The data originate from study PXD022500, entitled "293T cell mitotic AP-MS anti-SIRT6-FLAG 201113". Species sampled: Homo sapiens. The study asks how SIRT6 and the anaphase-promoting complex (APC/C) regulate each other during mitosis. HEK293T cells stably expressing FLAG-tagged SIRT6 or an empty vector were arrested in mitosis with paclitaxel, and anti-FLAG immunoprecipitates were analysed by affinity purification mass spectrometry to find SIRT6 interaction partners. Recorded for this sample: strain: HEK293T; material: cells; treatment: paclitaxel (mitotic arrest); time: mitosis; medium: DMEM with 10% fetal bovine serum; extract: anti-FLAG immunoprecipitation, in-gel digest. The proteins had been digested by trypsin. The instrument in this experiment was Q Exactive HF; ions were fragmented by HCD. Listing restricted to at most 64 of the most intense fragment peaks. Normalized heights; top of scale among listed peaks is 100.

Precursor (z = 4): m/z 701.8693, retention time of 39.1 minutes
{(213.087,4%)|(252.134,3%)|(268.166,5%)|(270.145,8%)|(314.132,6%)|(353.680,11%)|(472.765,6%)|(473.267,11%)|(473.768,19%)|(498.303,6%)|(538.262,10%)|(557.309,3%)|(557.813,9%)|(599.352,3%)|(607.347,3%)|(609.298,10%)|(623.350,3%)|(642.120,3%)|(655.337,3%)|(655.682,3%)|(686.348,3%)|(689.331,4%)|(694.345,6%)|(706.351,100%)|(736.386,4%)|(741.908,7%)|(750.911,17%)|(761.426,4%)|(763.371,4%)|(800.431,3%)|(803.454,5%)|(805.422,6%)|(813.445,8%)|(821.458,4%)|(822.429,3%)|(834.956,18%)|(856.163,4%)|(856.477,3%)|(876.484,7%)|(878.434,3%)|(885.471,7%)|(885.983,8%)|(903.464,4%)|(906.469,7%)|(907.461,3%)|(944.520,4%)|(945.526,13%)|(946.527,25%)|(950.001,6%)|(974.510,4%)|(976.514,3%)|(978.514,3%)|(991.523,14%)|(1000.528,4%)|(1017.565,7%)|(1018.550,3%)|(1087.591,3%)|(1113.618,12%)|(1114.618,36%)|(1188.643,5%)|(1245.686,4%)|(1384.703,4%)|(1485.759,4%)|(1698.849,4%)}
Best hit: K(+57.02)VNVTVDYIRPASPATETVPAFSER, 0.40; or (+57.02)-KVNVTVDYIRPASPATETVPAFSER, 0.25
These differ only in where the modification sits.
Ion assignments for the first candidate: [(538.262, "y4"), (609.298, "y5"), (706.351, "y6"), (353.680, "y6++"), (805.422, "y7"), (906.469, "y8"), (498.303, "b4"), (599.352, "b5"), (813.445, "b7"), (976.514, "b8"), (1245.686, "b10"), (623.350, "b10++"), (750.911, "b13++"), (834.956, "b15++"), (885.471, "b16++"), (950.001, "b17++"), (1000.528, "b18++"), (689.331, "y6-NH3"), (1698.849, "y16-NH3"), (268.166, "b2-NH3"), (741.908, "b13-H2O++"), (991.523, "b18-H2O++"), (252.134, "PAT-H2O internal"), (270.145, "PAT internal")]